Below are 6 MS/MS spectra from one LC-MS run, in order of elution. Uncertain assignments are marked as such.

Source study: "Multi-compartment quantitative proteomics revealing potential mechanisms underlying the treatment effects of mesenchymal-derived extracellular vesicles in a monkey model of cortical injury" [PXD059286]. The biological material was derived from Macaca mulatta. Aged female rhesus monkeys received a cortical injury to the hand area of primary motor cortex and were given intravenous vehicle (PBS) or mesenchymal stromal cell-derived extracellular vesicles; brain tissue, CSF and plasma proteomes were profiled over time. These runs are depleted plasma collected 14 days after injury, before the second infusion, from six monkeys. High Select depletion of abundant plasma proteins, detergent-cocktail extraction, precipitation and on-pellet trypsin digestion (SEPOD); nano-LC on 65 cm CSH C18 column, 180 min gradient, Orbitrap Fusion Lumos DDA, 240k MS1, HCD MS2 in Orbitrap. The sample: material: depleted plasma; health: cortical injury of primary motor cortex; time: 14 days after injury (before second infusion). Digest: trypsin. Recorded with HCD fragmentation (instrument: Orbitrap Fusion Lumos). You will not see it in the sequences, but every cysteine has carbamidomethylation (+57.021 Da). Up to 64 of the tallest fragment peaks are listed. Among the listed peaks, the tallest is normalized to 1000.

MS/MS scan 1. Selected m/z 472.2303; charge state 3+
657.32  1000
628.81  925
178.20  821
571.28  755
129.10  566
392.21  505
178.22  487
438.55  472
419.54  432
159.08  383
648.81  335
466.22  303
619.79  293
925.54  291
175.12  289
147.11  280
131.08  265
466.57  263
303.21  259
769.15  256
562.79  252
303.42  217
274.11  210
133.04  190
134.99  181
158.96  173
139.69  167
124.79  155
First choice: TGN(deam)GKNYRGTMSK [80%]; alternatively none of these [20%]
Peak labels: {"129.10": "y(1)-H2O", "131.08": "a(2)", "147.11": "y(1)", "159.08": "b(2)", "274.11": "b(3)", "419.54": "y(11)+++", "438.55": "y(12)+++", "466.22": "y(4)", "571.28": "y(10)++", "619.79": "y(11)-H2O++", "628.81": "y(11)++", "648.81": "y(12)-NH3++", "657.32": "y(12)++"}

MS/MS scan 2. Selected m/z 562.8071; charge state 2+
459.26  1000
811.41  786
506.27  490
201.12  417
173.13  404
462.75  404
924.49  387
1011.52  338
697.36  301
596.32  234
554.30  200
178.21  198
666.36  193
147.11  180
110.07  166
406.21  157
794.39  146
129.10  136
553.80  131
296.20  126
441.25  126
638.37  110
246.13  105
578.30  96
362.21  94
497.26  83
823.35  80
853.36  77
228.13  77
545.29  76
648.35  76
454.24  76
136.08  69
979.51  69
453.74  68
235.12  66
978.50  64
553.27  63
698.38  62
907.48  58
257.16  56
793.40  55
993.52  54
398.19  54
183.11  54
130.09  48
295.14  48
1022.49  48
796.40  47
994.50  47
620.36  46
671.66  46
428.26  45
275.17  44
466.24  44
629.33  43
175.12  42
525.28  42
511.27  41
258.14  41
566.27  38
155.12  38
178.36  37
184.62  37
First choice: LSINTHPSQK [99%]
Elemental formula: C48H81N15O16 | Share of listed intensity explained: 85% | Bonds covered: 9 of 9 | Residues whose order the peaks leave open: none
Peak labels: {"110.07": "Imm-H", "129.10": "y(1)-H2O", "130.09": "y(1)-NH3", "147.11": "y(1)", "173.13": "a(2)", "183.11": "b(2)-H2O", "201.12": "b(2)", "228.13": "int IN", "235.12": "int HP", "257.16": "y(2)-H2O", "258.14": "y(2)-NH3", "275.17": "y(2)", "296.20": "b(3)-H2O", "362.21": "y(3)", "406.21": "y(7)++", "428.26": "b(4)", "441.25": "y(4)-H2O", "453.74": "y(8)-H2O++", "454.24": "y(8)-H2O++ isotope", "459.26": "y(4)", "462.75": "y(8)++", "466.24": "int INTH", "497.26": "y(9)-H2O++", "506.27": "y(9)++", "553.80": "precursor-H2O++", "554.30": "precursor-NH3++", "578.30": "y(5)-H2O", "596.32": "y(5)", "638.37": "a(6)", "648.35": "b(6)-H2O", "666.36": "b(6)", "697.36": "y(6)", "793.40": "y(7)-H2O", "794.39": "y(7)-NH3", "811.41": "y(7)", "924.49": "y(8)", "978.50": "b(9)", "979.51": "b(9) isotope", "993.52": "y(9)-H2O", "994.50": "y(9)-NH3", "1011.52": "y(9)"}

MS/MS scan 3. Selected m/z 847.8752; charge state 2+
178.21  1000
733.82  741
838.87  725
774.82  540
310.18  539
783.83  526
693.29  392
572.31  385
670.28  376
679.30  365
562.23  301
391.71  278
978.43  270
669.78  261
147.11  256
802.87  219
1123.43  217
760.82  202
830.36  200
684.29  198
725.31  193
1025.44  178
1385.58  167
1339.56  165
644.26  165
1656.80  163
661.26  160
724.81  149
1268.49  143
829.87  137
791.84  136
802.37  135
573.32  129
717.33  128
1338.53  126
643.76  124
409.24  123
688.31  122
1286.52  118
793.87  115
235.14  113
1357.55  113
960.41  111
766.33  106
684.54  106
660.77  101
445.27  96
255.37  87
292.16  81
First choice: LDKACEPGVDYVYK, carrying a calcium ion in place of two protons (+37.947 Da) at an undetermined site [90%]
Peak labels: {"147.11": "y(1)", "292.16": "y(2)-H2O", "310.18": "y(2)", "409.24": "y(3)", "562.23": "b(10)++", "572.31": "y(4)", "643.76": "b(11)++", "644.26": "b(11)++ isotope", "660.77": "y(11)-H2O++", "661.26": "y(11)-NH3++", "669.78": "y(11)++", "670.28": "y(11)++ isotope", "684.29": "b(12)-H2O++", "693.29": "b(12)++", "717.33": "b(6)", "724.81": "y(12)-H2O++", "725.31": "y(12)-NH3++", "733.82": "y(12)++", "774.82": "b(13)++", "838.87": "precursor-H2O++", "960.41": "y(8)-H2O", "978.43": "y(8)", "1123.43": "b(10)", "1268.49": "b(11)-H2O", "1286.52": "b(11)", "1338.53": "y(11)", "1385.58": "b(12)"}

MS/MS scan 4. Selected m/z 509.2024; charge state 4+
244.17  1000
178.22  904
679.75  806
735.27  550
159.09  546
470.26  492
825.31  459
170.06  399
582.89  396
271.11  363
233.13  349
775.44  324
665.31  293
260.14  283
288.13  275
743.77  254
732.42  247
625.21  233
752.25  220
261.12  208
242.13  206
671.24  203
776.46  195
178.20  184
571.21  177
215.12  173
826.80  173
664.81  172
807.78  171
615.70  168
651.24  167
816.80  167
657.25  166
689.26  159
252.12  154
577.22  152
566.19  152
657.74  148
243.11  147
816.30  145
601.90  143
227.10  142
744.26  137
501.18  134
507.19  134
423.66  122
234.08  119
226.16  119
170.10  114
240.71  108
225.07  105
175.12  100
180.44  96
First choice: WTPYQGCEALCCPEPK and a calcium ion in place of two protons (+37.947 Da), position not fixed by the fragments [90%]
Peak labels: {"159.09": "Imm-W", "226.16": "y(2)-H2O", "227.10": "int PE", "233.13": "int PY-CO", "244.17": "y(2)", "260.14": "a(2)", "261.12": "int PY", "288.13": "b(2)", "470.26": "y(4)", "651.24": "y(10)++", "671.24": "y(11)-NH3++", "679.75": "y(11)++", "735.27": "y(12)-NH3++", "743.77": "y(12)++", "816.30": "y(13)-H2O++", "816.80": "y(13)-NH3++", "825.31": "y(13)++"}

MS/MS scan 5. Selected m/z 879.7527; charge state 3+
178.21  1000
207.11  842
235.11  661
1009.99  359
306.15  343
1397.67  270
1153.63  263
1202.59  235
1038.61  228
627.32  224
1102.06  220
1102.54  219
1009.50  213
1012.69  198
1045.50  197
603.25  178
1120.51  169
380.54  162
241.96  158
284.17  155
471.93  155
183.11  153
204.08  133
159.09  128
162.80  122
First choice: AYAENADFSGLTEDN(deam)GLKLSNAAHK [90%]
Elemental formula: C113H173N31O42 | Share of listed intensity explained: 42% | Bonds covered: 7 of 24 | Residues whose order the peaks leave open: A1-Y2, E4-A6, D7-D14, G16-L19, S20-A23, H24-K25
Peak labels: {"207.11": "a(2)", "235.11": "b(2)", "284.17": "y(2)", "306.15": "b(3)", "627.32": "y(6)", "1009.50": "y(19)++", "1038.61": "y(10)", "1153.63": "y(11)"}

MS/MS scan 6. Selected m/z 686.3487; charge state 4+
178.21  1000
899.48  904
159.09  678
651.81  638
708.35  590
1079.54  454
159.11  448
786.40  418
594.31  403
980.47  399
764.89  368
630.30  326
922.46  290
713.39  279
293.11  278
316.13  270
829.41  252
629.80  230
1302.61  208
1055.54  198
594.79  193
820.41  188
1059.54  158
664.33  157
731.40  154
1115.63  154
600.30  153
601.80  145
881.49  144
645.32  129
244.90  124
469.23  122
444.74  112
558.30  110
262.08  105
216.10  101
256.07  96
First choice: SVGGKEDLIWELLN(deam)QAQEHFGKDK [70%]; alternatively SVGGKEDLIWELLNQ(deam)AQEHFGKDK [15%]; alternatively none of these [15%]
Same sequence; the site is what is uncertain.
Peak labels (top candidate): {"159.09": "Imm-W", "159.11": "a(2)", "316.13": "int WE", "558.30": "b(6)", "594.31": "y(10)++", "651.81": "y(11)++", "708.35": "y(12)++", "713.39": "y(6)-H2O", "764.89": "y(13)++", "786.40": "b(8)", "820.41": "y(14)-H2O++", "829.41": "y(14)++", "899.48": "b(9)", "922.46": "y(15)++", "1059.54": "y(9)", "1302.61": "y(11)"}